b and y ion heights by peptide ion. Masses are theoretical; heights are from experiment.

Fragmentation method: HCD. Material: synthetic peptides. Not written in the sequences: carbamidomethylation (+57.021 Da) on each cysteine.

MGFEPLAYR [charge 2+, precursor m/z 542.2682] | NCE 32
175.119 5 y1
189.069 15 b2
310.182 15 y5++
336.138 20 b3
338.182 4 y2
409.219 7 y3
465.180 4 b4
522.303 5 y4
619.356 100 y5
748.399 20 y6
895.467 10 y7
952.489 31 y8

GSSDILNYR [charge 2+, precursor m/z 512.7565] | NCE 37
145.061 13 b2
175.119 34 y1
338.182 11 y2
347.120 10 b4
452.225 42 y3
460.204 2 b5
565.309 100 y4
678.393 41 y5
793.420 26 y6
880.452 17 y7

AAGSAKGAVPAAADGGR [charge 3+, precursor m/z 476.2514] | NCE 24
143.081 7 b2
238.117 3 y5++
273.635 3 y6++
289.162 7 y3
357.201 3 b9++
357.680 100 y8++
404.189 29 y4
405.727 19 b10++
441.246 15 b11++
475.226 33 y5
476.764 15 b12++
486.267 2 b6
546.263 28 y6
614.326 14 b8
617.300 17 y7
642.836 19 y15++
678.355 2 y16++
713.394 58 b9
881.484 9 b11
952.521 3 b12

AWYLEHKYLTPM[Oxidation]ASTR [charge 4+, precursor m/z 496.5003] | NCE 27
175.119 5 y1
217.622 3 y4++
258.124 70 b2
276.167 7 y2
339.666 77 y6++
363.199 29 y3
390.189 5 y7++
395.210 1 y10+++
421.187 5 b3
434.236 77 y4
435.892 1 b10+++
440.896 2 y11+++
468.243 20 b11+++
483.910 5 y12+++
521.605 9 y13+++
534.271 2 b4
546.269 1 b8++
569.945 73 b14+++
575.959 100 y14+++
581.271 17 y5
592.311 7 y10++
602.811 2 b9++
637.986 22 y15+++
653.335 15 b10++
660.840 11 y11++
678.324 37 y6
701.861 3 b11++
725.361 9 y12++
775.379 3 b12++
779.372 2 y7
781.903 7 y13++
863.435 2 y14++
892.456 2 y8
1055.519 2 y9

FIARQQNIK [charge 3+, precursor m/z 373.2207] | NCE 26
147.113 9 y1
260.197 3 y2
261.160 2 b2
374.240 1 y3
393.733 2 y6++
429.251 100 y7++
485.793 51 y8++
630.357 1 y5